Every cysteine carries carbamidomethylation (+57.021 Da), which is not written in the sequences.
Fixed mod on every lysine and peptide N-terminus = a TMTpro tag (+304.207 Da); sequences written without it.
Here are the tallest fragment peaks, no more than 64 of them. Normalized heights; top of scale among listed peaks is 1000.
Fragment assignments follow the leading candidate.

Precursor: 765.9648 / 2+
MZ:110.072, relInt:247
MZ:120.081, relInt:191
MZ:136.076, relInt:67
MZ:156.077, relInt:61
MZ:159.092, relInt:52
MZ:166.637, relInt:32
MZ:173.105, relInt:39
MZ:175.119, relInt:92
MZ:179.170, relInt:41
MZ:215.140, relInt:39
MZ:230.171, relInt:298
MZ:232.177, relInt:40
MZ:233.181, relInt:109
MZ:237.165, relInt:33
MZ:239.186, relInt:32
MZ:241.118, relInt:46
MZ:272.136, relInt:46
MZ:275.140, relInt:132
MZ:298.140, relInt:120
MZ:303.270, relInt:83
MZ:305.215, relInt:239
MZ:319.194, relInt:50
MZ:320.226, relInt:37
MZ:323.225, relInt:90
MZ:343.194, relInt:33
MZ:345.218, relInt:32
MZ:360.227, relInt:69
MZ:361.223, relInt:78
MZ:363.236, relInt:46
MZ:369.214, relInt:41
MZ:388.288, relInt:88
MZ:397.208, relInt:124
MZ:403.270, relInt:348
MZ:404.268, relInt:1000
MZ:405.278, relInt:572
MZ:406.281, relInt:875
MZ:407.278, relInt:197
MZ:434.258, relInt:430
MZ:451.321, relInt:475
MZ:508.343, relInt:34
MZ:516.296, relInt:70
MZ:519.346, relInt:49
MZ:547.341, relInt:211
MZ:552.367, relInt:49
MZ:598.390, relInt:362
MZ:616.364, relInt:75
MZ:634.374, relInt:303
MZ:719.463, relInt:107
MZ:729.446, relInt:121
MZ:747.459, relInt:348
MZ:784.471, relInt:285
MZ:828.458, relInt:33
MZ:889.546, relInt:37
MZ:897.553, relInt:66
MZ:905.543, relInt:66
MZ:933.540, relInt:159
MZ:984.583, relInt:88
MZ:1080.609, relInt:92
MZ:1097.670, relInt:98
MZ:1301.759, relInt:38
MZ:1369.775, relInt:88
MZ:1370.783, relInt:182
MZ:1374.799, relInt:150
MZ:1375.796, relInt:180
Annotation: 451.321 y1 +K, 598.390 y2 +F, 784.471 y3 +W, 897.553 y4 +L, 984.583 y5 +S, 1097.670 y6 +I, 434.258 b1 +E, 547.341 b2 +I, 634.374 b3 +S, 747.459 b4 +L, 933.540 b5 +W, 1080.609 b6 +F, 616.364 b3-H2O, 729.446 b4-H2O, 519.346 a2, 719.463 a4, 905.543 a5, 120.081 immonium F, 159.092 immonium W, 305.215 intact tag
Ranked matches: {"EISLWFK": "99%"}
Modifications: only the fixed ones | Elemental formula: C62[13C]14H117N11[15N]4O17 | Precursor error: +3.1 ppm | Backbone bonds with an ion: 6 of 6 | Species: Homo sapiens | Measured neutral mass: 1529.915 Da | Order not fixed by the main ion series: none

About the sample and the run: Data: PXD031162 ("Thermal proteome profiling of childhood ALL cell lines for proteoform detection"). Biological source: Homo sapiens. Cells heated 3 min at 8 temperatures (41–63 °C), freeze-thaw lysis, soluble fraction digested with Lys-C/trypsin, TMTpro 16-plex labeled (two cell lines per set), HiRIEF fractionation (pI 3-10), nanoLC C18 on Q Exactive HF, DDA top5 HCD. The sample: material: cells; health: childhood B cell precursor acute lymphoblastic leukemia; extract: soluble protein after heat treatment; fraction: 55. Protease used: trypsin. Measured on Q Exactive HF (HCD).